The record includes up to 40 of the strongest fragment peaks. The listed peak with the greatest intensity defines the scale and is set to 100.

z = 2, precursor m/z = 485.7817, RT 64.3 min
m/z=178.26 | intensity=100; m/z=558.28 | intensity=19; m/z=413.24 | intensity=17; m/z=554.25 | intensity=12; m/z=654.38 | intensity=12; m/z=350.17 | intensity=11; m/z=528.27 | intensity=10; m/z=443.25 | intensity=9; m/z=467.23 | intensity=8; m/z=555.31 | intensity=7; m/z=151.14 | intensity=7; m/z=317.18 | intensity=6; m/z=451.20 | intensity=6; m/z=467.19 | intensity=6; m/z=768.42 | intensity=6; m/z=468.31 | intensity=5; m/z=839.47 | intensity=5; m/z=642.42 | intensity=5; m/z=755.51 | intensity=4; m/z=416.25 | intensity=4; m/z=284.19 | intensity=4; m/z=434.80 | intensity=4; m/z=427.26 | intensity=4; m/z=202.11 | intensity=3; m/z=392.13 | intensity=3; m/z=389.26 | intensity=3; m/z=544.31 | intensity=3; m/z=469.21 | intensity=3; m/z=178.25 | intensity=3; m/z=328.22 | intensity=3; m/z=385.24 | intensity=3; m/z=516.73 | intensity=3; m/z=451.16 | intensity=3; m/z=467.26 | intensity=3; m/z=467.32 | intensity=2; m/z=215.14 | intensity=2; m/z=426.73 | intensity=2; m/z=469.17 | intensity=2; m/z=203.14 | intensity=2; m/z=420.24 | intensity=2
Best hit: ALLEQVNAL [secure]
Mods: none; Molecular formula: C43H75N11O14; Calculated mass: 969.5495 Da; Precursor error: -0.7 ppm; Cleavages seen: 5 of 8; Protein match: Dynactin subunit 3 (DCTN3, O75935); Residues: 99-107; Protein's organism: Homo sapiens; Stretches of unproven order: A1-E4
Ions assigned: 654.38 (b(6)); 555.31 (b(5)); 317.18 (y(3)); 768.42 (b(7)); 839.47 (b(8)); 416.25 (y(4)); 427.26 (b(4)); 544.31 (y(5)); 203.14 (y(2))
Another precursor seems to contribute: SILEDPPSI (2+), giving 413.24 (y(4)); 443.25 (b(4)); 528.27 (y(5)); 558.28 (b(5))

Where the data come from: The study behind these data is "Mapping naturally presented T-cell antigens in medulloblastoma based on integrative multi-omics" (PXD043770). Sample species: Homo sapiens. Recorded for this sample: material: brain tumor tissue; clinical group: medulloblastoma; extract: HLA class I immunoprecipitation (W6/32). Protease: none. Fragmentation was carried out by CID, with Orbitrap Fusion Lumos as the instrument.